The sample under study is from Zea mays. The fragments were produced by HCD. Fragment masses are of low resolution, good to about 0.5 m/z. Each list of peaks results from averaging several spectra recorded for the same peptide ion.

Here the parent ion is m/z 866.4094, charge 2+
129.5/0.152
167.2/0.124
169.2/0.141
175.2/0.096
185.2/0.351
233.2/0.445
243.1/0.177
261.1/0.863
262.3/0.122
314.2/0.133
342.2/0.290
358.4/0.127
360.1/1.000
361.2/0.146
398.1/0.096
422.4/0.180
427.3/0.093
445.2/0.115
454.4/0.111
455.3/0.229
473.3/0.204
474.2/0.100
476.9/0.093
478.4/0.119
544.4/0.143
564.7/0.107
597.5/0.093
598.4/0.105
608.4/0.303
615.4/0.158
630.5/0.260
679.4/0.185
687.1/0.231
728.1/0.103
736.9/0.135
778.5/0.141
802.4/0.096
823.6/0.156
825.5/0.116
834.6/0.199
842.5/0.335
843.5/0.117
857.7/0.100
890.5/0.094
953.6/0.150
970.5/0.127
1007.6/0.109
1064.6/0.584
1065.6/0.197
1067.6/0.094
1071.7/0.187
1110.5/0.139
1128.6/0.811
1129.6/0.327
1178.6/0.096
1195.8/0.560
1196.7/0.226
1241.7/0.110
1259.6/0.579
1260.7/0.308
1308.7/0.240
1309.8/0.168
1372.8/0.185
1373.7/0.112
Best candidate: EMVIMGTQYAGEM(ox)KK
Estimated probability: 99%
Molecular formula: C73H122N18O24S3; Matched intensity: 57%; Cleavages seen: 10 of 14; Source protein: Phosphoenolpyruvate carboxykinase (ATP) (Q9SLZ0); Position in protein: 315-329
Peak labels:
mz,ion
422.4,y3
608.4,y5
679.4,y6
842.5,y7
970.5,y8
1071.7,y9
1128.6,y10
1259.6,y11
630.5,y11++
1372.8,y12
687.1,y12++
261.1,b2
360.1,b3
473.3,b4
890.5,b8
243.1,b2-H2O
342.2,b3-H2O
455.3,b4-H2O
233.2,a2
445.2,a4
857.7,precursor-H2O++
361.2,b3 iso1
843.5,y7 iso1
1129.6,y10 iso1
1260.7,y11 iso1
1373.7,y12 iso1